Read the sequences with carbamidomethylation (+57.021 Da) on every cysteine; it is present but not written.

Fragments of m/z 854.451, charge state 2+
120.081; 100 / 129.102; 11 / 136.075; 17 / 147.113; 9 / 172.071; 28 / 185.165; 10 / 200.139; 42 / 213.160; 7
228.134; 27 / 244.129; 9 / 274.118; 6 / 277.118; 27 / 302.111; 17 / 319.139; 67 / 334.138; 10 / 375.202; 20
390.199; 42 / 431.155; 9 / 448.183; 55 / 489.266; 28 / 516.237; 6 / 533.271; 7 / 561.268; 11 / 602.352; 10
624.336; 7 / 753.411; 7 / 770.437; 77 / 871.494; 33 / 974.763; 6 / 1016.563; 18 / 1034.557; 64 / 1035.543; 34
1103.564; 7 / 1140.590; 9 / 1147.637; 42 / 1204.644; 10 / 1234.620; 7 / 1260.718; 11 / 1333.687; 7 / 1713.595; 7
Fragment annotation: [(147.113, "y1 +K"), (390.199, "y3 +NE"), (489.266, "y4 +V"), (602.352, "y5 +L"), (770.437, "y7 +PA"), (871.494, "y8 +T"), (1034.557, "y9 +Y"), (1147.637, "y10 +I"), (1260.718, "y11 +I"), (172.071, "b2 +NG"), (319.139, "b3 +F"), (448.183, "b4 +E"), (561.268, "b5 +I"), (129.102, "y1-18"), (753.411, "y7-17"), (302.111, "b3-17"), (431.155, "b4-17"), (533.271, "a5"), (185.165, "internal LV-28"), (213.160, "internal LV"), (277.118, "internal FE"), (334.138, "internal GFE"), (624.336, "internal PALVNE"), (120.081, "immonium F"), (136.075, "immonium Y")]
Peptide candidates:
1) NGFEIIYTPALVNEK	very strong, 99%
Mods: none
Calculated mass: 1706.8879 Da
Intensity explained: 77%
Backbone bonds with an ion: 11 of 14
Protein: Serine--tRNA ligase (serS, P56458)
Protein positions: 189-203
Stretches of unproven order: N1-G2, P9-A10, N13-E14

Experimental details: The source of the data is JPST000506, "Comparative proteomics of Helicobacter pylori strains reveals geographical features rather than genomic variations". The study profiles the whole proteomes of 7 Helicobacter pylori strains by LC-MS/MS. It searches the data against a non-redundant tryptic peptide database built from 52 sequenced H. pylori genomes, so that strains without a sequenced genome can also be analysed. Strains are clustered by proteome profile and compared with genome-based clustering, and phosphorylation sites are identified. Recorded for this sample: organism: Helicobacter pylori. Peptides were generated by digestion with trypsin.